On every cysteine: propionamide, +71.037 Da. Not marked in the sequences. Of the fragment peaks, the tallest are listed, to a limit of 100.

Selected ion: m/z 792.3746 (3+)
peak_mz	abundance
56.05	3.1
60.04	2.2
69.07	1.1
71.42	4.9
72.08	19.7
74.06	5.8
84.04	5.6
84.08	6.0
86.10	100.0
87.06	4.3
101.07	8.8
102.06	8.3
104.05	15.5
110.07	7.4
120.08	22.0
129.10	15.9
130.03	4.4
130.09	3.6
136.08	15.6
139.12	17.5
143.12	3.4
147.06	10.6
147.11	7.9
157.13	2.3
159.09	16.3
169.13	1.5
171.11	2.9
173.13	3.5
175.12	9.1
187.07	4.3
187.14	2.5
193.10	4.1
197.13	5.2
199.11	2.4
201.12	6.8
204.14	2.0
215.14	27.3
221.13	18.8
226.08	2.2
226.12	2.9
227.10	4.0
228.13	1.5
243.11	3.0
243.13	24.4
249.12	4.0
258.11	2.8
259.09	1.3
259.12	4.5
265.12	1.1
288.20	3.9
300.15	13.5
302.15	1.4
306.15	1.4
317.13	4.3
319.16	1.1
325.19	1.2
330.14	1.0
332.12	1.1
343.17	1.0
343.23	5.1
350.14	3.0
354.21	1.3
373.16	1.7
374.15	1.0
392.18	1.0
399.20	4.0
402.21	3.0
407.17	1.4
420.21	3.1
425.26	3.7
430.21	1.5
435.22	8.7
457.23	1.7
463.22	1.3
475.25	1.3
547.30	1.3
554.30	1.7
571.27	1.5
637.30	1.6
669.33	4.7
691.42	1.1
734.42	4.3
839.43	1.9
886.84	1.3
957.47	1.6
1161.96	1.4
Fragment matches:
- 175.12: y1 +R
- 288.20: y2 +L
- 425.26: y3 +H
- 554.30: y4 +E
- 669.33: y5 +D
- 839.43: y7 +AV
- 571.27: y9++ +CQ
- 243.13: b2 +LE
- 300.15: b3 +G
- 463.22: b4 +Y
- 475.25: y8-H2O++
- 215.14: a2
- 435.22: a4
- 143.12: AV-CO internal
- 171.11: AV internal
- 173.13: SL-CO internal
- 187.07: EG internal
- 201.12: SL internal
- 258.11: GEA internal
- 374.15: CQA internal
- 407.17: GYW internal
- 60.04: immonium S
- 72.08: immonium V
- 84.04: immonium E-H2O
- 86.10: immonium L/I
- 101.07: immonium Q
- 102.06: immonium E
- 110.07: immonium H
- 136.08: immonium Y
- 159.09: immonium W
First choice: LEGYWGEAQSLCQAVDEHLR, 0.99
Modifications: only the fixed ones; Molecular formula: C103H155N29O34S; Theoretical neutral mass: 2374.1012 Da; Precursor mass error: +0.3 ppm; Matched intensity: 57%; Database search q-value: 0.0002; Protein: Neurabin-2 (PPP1R9B, Q96SB3); Location: 723-742

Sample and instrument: Sample organism: Homo sapiens. Proof-of-concept study creating L-DOPA-containing peptides by enzymatic tyrosinase conversion of a whole-proteome digest, to support detection of L-DOPA misincorporation into proteins. A pooled digest of untreated SH-SY5Y neuroblastoma cells was analysed unconverted and after tyrosinase conversion at three enzyme-to-peptide ratios. Recorded for this sample: strain: SH-SY5Y; material: cell lysate tryptic digest (pooled, untreated cells); treatment: none (unconverted control digest); dose: none. Cleavage enzyme: trypsin. Which instrument? Q Exactive.